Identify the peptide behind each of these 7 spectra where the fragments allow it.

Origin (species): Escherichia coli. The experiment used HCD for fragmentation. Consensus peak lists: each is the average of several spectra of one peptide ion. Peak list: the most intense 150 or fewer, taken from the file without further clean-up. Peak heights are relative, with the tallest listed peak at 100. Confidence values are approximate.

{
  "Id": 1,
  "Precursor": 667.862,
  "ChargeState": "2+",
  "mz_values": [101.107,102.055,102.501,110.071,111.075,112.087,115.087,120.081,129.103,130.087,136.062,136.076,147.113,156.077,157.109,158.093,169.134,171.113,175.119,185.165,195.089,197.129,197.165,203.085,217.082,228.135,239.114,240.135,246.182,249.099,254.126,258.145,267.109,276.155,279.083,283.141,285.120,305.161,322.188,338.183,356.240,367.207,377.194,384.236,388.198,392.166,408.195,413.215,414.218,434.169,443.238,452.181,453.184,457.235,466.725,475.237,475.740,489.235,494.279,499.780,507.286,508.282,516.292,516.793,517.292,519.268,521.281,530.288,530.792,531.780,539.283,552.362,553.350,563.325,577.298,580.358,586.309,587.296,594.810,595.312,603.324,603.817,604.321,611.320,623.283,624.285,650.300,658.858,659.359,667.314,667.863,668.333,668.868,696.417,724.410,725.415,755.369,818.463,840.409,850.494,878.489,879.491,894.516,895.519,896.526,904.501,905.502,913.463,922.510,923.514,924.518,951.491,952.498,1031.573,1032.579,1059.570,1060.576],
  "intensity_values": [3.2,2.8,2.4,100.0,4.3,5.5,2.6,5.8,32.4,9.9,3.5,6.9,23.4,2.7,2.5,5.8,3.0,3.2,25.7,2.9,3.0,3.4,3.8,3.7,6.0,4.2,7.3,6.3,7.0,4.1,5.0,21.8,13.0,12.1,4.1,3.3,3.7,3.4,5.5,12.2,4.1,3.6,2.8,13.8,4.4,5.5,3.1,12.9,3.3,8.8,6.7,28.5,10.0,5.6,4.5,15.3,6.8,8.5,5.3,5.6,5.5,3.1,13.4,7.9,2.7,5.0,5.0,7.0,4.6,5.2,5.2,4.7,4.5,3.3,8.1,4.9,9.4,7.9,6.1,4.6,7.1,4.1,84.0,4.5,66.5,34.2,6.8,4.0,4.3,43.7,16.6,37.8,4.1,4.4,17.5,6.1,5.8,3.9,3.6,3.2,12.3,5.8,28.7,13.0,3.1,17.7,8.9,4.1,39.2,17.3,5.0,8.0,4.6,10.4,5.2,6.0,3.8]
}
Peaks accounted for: y1+ +K 147.113, y2+ +E 276.155, y3+ +H 413.215, y5+ +PT 611.320, y7+ +SG 755.369, y9+ +PV 951.491, b2+ +IN 228.135, b3+ +R 384.236, b5+ +PV 580.358, b7+ +SG 724.410, b9+ +PT 922.510, b10+ +H 1059.570, b10++ 530.288, b11++ +E 594.810, y1-H2O+ 129.103, y1-NH3+ 130.087, y2-H2O+ 258.145, b3-NH3+ 367.207, b5-NH3+ 563.325, b9-H2O+ 904.501, b10-H2O++ 521.281, a3+ 356.240, a5+ 552.362, a7+ 696.417, a9+ 894.516, a10+ 1031.573, precursor-H2O++ 658.858, precursor++ 667.863, internal PVSGPT 539.283, K immonium 101.107, E immonium 102.055, H immonium 110.071, R-NH3 immonium 112.087, H immonium isotope 111.075, y3+ isotope 414.218, b10++ isotope 530.792, b11++ isotope 595.312, precursor-H2O++ isotope 659.359, b7+ isotope 725.415, a9+ isotope 895.519, a9+ 2nd isotope 896.526, b9-H2O+ isotope 905.502, b9+ isotope 923.514, b9+ 2nd isotope 924.518, y9+ isotope 952.498, a10+ isotope 1032.579, b10+ isotope 1060.576
Call: INRPVSGPTHEK, 99%
Mods: none | Bonds covered: 7 of 11 | Stretches of unproven order: I1-N2, P4-V5, S6-G7, P8-T9

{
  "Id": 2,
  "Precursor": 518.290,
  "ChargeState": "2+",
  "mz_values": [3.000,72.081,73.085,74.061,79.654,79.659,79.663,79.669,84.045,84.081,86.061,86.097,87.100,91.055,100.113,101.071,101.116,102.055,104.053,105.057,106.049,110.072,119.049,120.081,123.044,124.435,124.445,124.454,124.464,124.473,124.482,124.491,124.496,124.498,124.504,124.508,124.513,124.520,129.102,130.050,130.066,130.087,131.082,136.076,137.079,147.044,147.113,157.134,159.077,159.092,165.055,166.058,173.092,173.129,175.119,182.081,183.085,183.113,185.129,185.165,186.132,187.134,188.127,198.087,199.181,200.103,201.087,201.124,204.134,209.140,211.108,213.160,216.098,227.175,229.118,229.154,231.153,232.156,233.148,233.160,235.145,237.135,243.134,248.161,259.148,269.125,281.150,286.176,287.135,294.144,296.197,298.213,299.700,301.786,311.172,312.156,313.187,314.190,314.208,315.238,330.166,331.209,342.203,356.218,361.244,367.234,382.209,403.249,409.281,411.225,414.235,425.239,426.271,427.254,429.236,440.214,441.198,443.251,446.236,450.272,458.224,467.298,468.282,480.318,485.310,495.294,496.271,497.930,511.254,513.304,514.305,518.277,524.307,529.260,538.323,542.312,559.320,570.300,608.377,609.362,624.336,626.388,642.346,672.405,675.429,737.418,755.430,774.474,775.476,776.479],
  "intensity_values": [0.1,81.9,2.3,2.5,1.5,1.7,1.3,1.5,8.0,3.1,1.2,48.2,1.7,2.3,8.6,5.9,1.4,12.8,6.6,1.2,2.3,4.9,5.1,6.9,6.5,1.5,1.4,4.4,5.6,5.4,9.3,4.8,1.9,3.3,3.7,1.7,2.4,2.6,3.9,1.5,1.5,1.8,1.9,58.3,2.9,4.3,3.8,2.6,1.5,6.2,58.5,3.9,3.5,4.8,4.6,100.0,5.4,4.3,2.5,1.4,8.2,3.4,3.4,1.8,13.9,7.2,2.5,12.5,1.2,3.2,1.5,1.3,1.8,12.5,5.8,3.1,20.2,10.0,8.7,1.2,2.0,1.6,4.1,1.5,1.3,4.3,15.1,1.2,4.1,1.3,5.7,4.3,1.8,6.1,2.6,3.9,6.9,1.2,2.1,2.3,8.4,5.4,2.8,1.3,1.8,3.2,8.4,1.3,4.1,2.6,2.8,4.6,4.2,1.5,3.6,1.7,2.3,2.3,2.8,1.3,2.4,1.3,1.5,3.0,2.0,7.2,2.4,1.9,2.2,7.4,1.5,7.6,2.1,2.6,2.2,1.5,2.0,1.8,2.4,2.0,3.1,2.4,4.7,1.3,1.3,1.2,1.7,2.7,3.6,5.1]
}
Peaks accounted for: y1+ +Y 182.081, y2+ +V 281.150, b2+ +IL 227.175, b3+ +A 298.213, b4+ +Q 426.271, b5+ +S 513.304, b6+ +I 626.388, b7+ +E 755.430, b5-H2O+ 495.294, b6-H2O+ 608.377, b6-NH3+ 609.362, b7-H2O+ 737.418, a2+ 199.181, a5+ 485.310, internal LA-CO 157.134, internal SI-CO 173.129, internal SI-H2O 183.113, internal LA 185.129, internal QS-H2O 198.087, internal AQ 200.103, internal SI 201.124, internal EV-H2O 211.108, internal QS 216.098, internal EV 229.118, internal IE 243.134, internal AQS-H2O 269.125, internal AQS 287.135, internal SIE-H2O 312.156, internal LAQ 313.187, internal SIE 330.166, internal IEV 342.203, internal SIEV 429.236, internal QSIE 458.224, V immonium 72.081, E-H2O immonium 84.045, L/I immonium 86.097, Q immonium 101.071, E immonium 102.055, Y immonium 136.076, V immonium isotope 73.085, L/I immonium isotope 87.100, Y immonium isotope 137.079, y1+ isotope 183.085, internal LAQ isotope 314.190, b5+ isotope 514.305
Call: ILAQSIEVY, 99%
Mods: none | Bonds covered: 7 of 8 | Stretches of unproven order: none

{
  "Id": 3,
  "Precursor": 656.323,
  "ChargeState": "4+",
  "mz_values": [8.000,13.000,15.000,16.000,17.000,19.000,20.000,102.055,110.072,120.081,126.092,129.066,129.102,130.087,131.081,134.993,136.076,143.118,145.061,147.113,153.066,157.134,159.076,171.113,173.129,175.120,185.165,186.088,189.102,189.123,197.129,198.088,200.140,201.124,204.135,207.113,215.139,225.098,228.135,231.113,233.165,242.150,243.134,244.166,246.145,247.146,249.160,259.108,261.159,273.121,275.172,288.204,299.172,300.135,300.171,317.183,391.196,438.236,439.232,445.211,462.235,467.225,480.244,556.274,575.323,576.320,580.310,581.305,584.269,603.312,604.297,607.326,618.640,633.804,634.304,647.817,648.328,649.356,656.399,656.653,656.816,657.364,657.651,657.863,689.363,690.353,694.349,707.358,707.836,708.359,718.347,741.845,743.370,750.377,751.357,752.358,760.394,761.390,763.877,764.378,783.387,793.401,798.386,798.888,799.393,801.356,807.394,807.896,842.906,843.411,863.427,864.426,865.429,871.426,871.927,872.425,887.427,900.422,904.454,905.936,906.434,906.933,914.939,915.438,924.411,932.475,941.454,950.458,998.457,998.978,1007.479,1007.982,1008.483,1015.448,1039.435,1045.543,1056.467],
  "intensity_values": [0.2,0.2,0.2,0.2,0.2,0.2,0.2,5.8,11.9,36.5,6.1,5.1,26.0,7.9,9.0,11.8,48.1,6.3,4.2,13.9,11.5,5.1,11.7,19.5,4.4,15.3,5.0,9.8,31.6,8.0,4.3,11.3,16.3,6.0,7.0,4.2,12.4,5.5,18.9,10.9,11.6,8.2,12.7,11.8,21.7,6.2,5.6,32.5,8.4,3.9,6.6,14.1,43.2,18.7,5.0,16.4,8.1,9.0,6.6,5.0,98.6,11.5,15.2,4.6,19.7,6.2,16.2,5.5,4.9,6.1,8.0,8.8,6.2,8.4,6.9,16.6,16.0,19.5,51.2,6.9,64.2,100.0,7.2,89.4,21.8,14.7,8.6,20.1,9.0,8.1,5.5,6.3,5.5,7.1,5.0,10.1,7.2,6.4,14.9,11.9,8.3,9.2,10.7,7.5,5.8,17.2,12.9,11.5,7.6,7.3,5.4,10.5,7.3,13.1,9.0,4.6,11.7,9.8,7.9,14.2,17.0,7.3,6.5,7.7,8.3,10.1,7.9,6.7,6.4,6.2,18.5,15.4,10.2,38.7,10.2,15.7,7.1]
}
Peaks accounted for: y2+ +KG 204.135, y3+ +G 261.159, y3++ 131.081, b2+ +IE 243.134, b4+ +SH 467.225, b5+ +L 580.310, b7+ +GD 752.358, b9+ +GD 924.411, b10+ +D 1039.435, b11++ +K 584.269, b12++ +V 633.804, b14++ +FL 763.877, b15++ +S 807.394, b16++ +A 842.906, b17++ +G 871.426, b18++ +S 914.939, b19++ +A 950.458, y9-H2O+ 863.427, b15-H2O++ 798.386, b18-H2O++ 905.936, b19-H2O++ 941.454, b20-H2O++ 998.978, a2+ 215.139, a4+ 439.232, E immonium 102.055, H immonium 110.072, F immonium 120.081, Y immonium 136.076, b5+ isotope 581.305, b12++ isotope 634.304, b14++ isotope 764.378, b15-H2O++ isotope 798.888, b15-H2O++ 2nd isotope 799.393, b15++ isotope 807.896, b16++ isotope 843.411, b17++ isotope 871.927, b17++ 2nd isotope 872.425, b18-H2O++ isotope 906.434, b18-H2O++ 2nd isotope 906.933, b18++ isotope 915.438
Call: IESHLGDGDDKVFLSAGSAN(deam)IYAGKG, 99%
Mods: deamidation on N20 | Bonds covered: 16 of 25 | Stretches of unproven order: I1-E2, S3-H4, G6-D7, G8-D9, F13-L14, N20-A23, K25-G26

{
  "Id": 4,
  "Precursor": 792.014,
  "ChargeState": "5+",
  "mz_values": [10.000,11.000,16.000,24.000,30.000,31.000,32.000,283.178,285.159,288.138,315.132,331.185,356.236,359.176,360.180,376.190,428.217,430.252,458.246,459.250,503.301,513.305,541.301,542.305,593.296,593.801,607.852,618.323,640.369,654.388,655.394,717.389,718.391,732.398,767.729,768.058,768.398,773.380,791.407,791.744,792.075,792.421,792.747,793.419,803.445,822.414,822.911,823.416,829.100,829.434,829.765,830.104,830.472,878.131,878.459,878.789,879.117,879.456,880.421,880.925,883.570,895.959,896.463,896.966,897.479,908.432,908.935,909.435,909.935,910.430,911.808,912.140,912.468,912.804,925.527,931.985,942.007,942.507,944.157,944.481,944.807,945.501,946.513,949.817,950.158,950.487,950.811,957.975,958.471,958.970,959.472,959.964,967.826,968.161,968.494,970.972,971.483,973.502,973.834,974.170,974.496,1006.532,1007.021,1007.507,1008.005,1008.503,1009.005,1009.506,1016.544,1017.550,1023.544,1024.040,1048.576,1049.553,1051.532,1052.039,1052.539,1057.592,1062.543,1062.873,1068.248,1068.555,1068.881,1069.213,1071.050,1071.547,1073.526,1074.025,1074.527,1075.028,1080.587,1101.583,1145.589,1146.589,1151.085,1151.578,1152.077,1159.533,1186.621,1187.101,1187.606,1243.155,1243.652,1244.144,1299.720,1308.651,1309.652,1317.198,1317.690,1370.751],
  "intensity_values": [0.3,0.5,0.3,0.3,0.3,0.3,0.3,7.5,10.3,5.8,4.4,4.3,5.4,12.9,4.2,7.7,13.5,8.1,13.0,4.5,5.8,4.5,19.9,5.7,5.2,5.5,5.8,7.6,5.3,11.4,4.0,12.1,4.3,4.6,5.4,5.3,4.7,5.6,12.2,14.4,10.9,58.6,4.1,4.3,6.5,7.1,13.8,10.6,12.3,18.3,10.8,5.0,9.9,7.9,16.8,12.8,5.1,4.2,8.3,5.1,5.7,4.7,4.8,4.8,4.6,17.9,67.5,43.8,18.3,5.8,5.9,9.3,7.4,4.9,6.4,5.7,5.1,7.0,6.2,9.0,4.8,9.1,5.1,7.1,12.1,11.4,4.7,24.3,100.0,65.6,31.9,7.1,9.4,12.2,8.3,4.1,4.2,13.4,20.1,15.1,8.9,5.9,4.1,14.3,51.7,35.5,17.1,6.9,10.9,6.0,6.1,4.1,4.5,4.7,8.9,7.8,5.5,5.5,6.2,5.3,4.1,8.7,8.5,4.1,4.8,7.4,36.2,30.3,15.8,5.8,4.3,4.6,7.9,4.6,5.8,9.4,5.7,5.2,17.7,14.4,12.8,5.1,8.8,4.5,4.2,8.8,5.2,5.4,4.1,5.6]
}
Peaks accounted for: y4+ 503.301, y5+ +D 618.323, y6+ +V 717.389, y7+ +L 830.472, y8+ +D 945.501, y9+ +A 1016.544, y10+ +E 1145.589, y11+ +Y 1308.651, y19++ 1051.532, y21++ +AQ 1151.085, y21+++ 767.729, y22++ +A 1186.621, y23++ +I 1243.155, y23+++ 829.100, y24+++ +F 878.131, y25+++ +T 911.808, y30+++ 1049.553, y31+++ +G 1068.555, y32+++ +V 1101.583, b4+ 428.217, b5+ +L 541.301, b6+ +I 654.388, b32+++ 1080.587, b22-H2O++ 1073.526, b24-H2O++ 1151.578, a5+ 513.305, internal GGGI 285.159, internal ADQ 315.132, b5+ isotope 542.305, b6+ isotope 655.394, y6+ isotope 718.391, y21+++ isotope 768.058, y21+++ 2nd isotope 768.398, y23+++ isotope 829.434, y23+++ 2nd isotope 829.765, y23+++ 3rd isotope 830.104, y24+++ isotope 878.459, y24+++ 2nd isotope 878.789, y24+++ 3rd isotope 879.117, y25+++ isotope 912.140, y25+++ 2nd isotope 912.468, y25+++ 3rd isotope 912.804, y8+ isotope 946.513, y9+ isotope 1017.550, y19++ isotope 1052.039, y19++ 2nd isotope 1052.539, y31+++ isotope 1068.881, y31+++ 2nd isotope 1069.213, b22-H2O++ isotope 1074.025, b22-H2O++ 2nd isotope 1074.527, b22-H2O++ 3rd isotope 1075.028, y10+ isotope 1146.589, b24-H2O++ isotope 1152.077, y23++ isotope 1243.652, y23++ 2nd isotope 1244.144, y11+ isotope 1309.652
Call: IADQLIVGGGIAN(deam)TFIAAQGHDVGKSLYEADLVDEAKR, 98%
Mods: deamidation on N13 | Bonds covered: 19 of 37 | Stretches of unproven order: I1-Q4, G9-N13, A18-Q19, G20-L27, E35-R38

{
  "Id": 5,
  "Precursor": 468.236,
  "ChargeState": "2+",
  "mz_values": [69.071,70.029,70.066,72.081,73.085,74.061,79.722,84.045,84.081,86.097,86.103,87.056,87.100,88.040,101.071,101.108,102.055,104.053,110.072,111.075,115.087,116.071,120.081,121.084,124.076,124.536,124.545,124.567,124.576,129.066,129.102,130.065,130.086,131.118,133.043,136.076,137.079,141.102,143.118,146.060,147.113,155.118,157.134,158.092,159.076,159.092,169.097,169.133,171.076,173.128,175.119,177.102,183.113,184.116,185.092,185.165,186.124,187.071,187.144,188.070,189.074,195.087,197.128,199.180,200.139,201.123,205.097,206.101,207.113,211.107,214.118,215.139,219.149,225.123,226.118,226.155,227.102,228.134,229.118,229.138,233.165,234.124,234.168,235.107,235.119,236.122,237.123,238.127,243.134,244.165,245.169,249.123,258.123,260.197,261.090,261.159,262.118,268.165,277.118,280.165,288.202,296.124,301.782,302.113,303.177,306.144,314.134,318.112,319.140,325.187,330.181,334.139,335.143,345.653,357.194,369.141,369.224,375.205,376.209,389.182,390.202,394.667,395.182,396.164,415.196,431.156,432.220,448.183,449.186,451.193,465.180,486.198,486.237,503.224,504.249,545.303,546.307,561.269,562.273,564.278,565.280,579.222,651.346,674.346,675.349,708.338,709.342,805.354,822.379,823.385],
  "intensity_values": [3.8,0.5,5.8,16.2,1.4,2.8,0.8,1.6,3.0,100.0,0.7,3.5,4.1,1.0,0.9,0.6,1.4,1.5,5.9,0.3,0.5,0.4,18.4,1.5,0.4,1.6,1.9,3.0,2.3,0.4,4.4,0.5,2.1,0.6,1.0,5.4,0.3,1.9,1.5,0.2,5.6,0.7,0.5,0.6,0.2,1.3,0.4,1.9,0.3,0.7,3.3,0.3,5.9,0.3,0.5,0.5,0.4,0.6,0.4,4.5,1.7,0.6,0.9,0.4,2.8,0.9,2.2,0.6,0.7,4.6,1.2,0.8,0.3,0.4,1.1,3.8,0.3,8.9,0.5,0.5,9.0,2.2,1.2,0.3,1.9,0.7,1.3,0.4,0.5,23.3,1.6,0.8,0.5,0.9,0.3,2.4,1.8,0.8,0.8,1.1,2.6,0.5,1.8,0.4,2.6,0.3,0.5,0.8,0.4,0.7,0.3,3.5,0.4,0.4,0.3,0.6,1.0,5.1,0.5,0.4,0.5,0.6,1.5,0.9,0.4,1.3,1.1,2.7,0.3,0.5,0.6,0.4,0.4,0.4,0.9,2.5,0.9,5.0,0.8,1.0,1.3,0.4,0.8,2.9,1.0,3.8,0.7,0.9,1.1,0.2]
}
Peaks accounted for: y1+ +K 147.113, y2+ +P 244.165, y4+ +EM 504.249, y6+ +FG 708.338, y7+ +N 822.379, b2+ +IN 228.134, b3+ +F 375.205, b4+ +G 432.220, b5+ +E 561.269, y1-H2O+ 129.102, y1-NH3+ 130.086, y2-H2O+ 226.155, y4-H2O+ 486.237, y7-NH3+ 805.354, b2-NH3+ 211.107, b3-H2O+ 357.194, b4-NH3+ 415.196, a2+ 200.139, internal GE-CO 159.076, internal FG-CO 177.102, internal GE 187.071, internal FG 205.097, internal NF-CO 234.124, internal EM 261.090, internal NF 262.118, internal GEM 318.112, internal NFG 319.140, internal FGE 334.139, internal NFGE 448.183, internal FGEM 465.180, P immonium 70.066, E-H2O immonium 84.045, K-NH3 immonium 84.081, L/I immonium 86.097, N immonium 87.056, K immonium 101.108, E immonium 102.055, M immonium 104.053, F immonium 120.081, L/I immonium isotope 87.100, F immonium isotope 121.084, internal FG isotope 206.101, b2+ isotope 229.138, y2+ isotope 245.169, internal FGE isotope 335.143, b3+ isotope 376.209, internal NFGE isotope 449.186, b5+ isotope 562.273, y6+ isotope 709.342, y7+ isotope 823.385
Call: INFGEMPK, 99%
Mods: none | Bonds covered: 7 of 7 | Stretches of unproven order: none

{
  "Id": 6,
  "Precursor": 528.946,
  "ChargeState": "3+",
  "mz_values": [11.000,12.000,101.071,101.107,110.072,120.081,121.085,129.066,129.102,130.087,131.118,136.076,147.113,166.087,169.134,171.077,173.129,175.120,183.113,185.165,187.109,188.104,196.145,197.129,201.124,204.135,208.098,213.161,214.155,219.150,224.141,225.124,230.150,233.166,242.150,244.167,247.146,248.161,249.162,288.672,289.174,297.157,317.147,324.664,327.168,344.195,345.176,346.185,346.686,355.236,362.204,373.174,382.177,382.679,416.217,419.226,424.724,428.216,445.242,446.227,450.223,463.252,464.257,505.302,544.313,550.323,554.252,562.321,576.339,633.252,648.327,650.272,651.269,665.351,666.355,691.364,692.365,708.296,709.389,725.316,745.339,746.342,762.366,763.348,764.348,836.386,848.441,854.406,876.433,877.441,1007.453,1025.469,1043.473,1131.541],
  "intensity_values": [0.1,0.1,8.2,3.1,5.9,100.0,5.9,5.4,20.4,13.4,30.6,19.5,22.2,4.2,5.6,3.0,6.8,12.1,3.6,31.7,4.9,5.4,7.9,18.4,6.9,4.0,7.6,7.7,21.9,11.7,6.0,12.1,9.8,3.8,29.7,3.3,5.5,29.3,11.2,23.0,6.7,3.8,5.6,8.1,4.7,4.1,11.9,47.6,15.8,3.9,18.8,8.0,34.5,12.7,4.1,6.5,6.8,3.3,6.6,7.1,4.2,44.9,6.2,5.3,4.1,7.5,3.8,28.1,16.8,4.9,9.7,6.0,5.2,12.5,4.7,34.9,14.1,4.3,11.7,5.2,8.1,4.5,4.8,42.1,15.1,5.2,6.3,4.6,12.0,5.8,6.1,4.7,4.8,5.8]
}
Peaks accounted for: y1+ +K 147.113, y2+ +T 248.161, y3+ +N 362.204, y4+ +T 463.252, y5+ +V 562.321, y6+ +F 709.389, y10+ 1131.541, b2+ +IQ 242.150, b3+ +L 355.236, b6+ +VGD(na) 648.327, y1-H2O+ 129.102, y1-NH3+ 130.087, y2-H2O+ 230.150, y3-H2O+ 344.195, y3-NH3+ 345.176, y4-H2O+ 445.242, y4-NH3+ 446.227, y5-H2O+ 544.313, b2-H2O+ 224.141, b2-NH3+ 225.124, a2+ 214.155, internal VT-CO 173.129, internal VT-H2O 183.113, internal LV-CO 185.165, internal VT 201.124, internal LV 213.161, internal FV-CO 219.150, internal FV 247.146, internal TNT 317.147, internal VTNT 416.217, Q immonium 101.071, K immonium 101.107, F immonium 120.081, F immonium isotope 121.085, y2+ isotope 249.162, y4+ isotope 464.257
Call: IQLVGDDLFVTNTK and a sodium ion in place of a proton (+21.982 Da), position not fixed by the fragments, 99%

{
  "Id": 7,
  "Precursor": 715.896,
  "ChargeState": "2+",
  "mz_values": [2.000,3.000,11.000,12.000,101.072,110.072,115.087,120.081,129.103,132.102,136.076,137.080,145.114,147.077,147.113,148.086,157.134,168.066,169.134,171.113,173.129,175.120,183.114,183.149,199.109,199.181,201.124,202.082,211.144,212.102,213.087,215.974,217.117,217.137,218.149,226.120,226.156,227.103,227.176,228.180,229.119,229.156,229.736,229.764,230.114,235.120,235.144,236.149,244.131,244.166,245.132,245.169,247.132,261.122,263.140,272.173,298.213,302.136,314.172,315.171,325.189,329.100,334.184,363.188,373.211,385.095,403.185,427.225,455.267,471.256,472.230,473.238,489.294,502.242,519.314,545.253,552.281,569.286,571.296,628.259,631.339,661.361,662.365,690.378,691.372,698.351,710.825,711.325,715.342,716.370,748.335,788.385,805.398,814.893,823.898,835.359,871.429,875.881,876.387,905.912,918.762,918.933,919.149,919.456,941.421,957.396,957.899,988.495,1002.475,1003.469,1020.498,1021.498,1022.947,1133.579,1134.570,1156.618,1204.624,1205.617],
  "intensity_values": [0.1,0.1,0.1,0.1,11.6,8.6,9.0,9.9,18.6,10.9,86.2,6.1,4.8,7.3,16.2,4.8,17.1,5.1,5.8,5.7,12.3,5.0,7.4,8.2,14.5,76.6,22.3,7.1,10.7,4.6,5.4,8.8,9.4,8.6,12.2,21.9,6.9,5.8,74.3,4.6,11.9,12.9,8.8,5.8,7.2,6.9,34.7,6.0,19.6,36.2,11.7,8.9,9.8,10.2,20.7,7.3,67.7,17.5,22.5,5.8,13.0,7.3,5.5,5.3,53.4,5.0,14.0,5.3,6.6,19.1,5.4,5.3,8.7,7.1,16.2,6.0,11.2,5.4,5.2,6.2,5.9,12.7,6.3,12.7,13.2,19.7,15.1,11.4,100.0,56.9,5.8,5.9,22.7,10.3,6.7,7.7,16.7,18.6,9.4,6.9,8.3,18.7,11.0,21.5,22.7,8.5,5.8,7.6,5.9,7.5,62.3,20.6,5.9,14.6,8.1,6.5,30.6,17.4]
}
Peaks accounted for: y1+ +K 147.113, y2+ +A 218.149, y5+ +STL 519.314, y7+ +GN 690.378, y8+ +N(deam) 805.398, y9+ +N 919.456, y10+ +T 1020.498, y11+ +I 1133.579, y12+ +A 1204.624, b2+ +II 227.176, b3+ +A 298.213, y1-H2O+ 129.103, y2-NH3+ 201.124, y8-NH3+ 788.385, y10-H2O+ 1002.475, y10-NH3+ 1003.469, y10-NH3++ 502.242, a2+ 199.181, internal STLA 373.211, b2+ isotope 228.180, y10+ isotope 1021.498, y11+ isotope 1134.570, y12+ isotope 1205.617
Call: IIAITNN(deam)GNSTLAK, 70%; IIAITNNGN(deam)STLAK, 25%
Same sequence; the site is what is uncertain.